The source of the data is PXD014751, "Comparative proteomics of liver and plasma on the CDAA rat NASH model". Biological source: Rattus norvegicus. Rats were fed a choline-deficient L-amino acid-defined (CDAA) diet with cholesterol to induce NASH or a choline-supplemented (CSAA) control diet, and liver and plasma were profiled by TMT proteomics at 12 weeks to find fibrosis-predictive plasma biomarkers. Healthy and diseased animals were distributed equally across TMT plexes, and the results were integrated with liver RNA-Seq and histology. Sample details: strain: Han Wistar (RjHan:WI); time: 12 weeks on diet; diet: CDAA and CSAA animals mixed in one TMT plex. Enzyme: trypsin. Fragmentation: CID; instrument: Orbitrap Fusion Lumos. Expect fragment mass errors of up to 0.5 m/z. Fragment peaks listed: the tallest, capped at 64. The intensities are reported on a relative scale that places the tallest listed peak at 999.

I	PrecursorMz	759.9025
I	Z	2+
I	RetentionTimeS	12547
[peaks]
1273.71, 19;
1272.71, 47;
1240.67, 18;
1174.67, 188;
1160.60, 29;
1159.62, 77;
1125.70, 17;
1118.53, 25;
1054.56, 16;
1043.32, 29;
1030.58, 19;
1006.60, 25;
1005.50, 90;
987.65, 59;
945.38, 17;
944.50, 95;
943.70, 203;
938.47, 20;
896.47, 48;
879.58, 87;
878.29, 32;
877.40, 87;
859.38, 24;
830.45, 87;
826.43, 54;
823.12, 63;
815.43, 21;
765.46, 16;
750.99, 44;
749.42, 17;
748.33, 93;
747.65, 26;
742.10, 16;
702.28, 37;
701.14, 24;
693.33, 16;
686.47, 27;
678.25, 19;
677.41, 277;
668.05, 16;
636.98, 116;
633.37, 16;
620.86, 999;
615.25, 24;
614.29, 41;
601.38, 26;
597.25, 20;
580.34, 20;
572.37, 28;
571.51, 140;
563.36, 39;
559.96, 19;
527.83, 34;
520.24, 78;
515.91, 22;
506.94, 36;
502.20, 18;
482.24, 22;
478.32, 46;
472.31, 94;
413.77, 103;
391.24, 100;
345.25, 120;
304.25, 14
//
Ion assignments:
| m/z | ion |
|---|---|
| 620.86 | b9(2+) |
| 677.41 | b10(2+) |
| 1174.67 | y10 |
| 345.25 | b1 |
| 413.77 | b5(2+) |
| 826.43 | b5 |
| 750.99 | precursor-H2O(2+) |
| 614.29 | b3 |
| 938.47 | b6-NH3 |
| 597.25 | b3-NH3 |
| 1240.67 | b9 |
| 1125.70 | b8 |
Best candidate: (+229.16)-DLRPDEVADLF
Certainty: 0.99
Runners-up: none found
Mods: a TMT 6/10/11-plex tag on the N-terminus
Molecular formula: C65[13C]4H108N15[15N]O22
Mass error: -1.6 ppm
Backbone bonds with an ion: 6 of 10
From protein: Bis(5'-adenosyl)-triphosphatase (Fhit, Q9JIX3)
Location: 49-59
Organism: Rattus norvegicus
Measured neutral mass: 1517.790 Da
Cleavage: one end was not made by the enzyme